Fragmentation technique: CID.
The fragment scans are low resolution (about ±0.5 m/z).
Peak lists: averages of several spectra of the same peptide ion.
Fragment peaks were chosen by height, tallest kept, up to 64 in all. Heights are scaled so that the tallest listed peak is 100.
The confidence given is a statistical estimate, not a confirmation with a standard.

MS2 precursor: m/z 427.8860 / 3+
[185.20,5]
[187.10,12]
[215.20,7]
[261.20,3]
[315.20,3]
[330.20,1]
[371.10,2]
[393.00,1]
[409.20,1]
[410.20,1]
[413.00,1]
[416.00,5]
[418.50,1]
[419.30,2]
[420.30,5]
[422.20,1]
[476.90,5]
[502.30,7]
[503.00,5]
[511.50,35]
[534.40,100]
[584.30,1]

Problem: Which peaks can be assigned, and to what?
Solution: [(419.30, "y3"), (420.30, "y7(2+)"), (476.90, "y8(2+)"), (534.40, "y9(2+)"), (215.20, "b2"), (187.10, "a2")]

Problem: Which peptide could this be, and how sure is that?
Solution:
#1 DVDLVHAIEDR - very high, 99%

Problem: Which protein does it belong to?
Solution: ATP-dependent RNA helicase dbp8 (dbp8, Q9HGM5), residues 366 to 376.